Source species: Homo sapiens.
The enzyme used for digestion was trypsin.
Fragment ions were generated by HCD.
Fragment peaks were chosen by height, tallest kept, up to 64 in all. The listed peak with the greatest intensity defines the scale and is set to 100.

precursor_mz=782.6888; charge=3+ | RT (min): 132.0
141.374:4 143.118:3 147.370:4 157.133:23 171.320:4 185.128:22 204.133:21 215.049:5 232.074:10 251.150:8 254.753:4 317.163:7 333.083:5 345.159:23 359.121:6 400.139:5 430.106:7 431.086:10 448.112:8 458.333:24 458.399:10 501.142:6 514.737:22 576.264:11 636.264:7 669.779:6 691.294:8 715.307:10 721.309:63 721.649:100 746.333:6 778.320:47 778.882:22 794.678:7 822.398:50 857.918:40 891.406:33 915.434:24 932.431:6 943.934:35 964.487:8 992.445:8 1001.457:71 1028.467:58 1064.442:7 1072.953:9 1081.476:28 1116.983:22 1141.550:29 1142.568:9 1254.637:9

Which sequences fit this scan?
IAC[Carbamidomethyl]N[Deamidated]GDASSSQIIHISDENEGK
P(correct): 99%

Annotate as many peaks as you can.
y19^2 1001.457, y9 1028.467, y15^2 822.398, y7 778.320, y16^2 857.918, y18^2 943.934, y8 891.406, y10 1141.550, y20^2 1081.476, y17^2 915.434, a2 157.133, b3 345.159, y9^2 514.737, b2 185.128, y14^2 778.882, y21^2 1116.983, y2 204.133, y5 576.264, int(AC[Carbamidomethyl]) 232.074, y20-NH3^2 1072.953, y11 1254.637, y6 691.294, y19-H2O^2 992.445, int(IH) 251.150, int(C[Carbamidomethyl]N[Deamidated]GD) 448.112, a3 317.163, int(DEN) 359.121

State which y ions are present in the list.
y2, y5, y6, y7, y8, y9, y10, y11, y14, y15, y16, y17, y18, y19, y20 and y21.

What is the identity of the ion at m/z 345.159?
m/z 345.159 = b3; the first 3 residues (IAC), charge 1+.

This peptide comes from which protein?
ATPase family AAA domain-containing protein 2 (ATAD2, Q6PL18), residues 1268 to 1289.

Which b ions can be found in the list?
b2 and b3.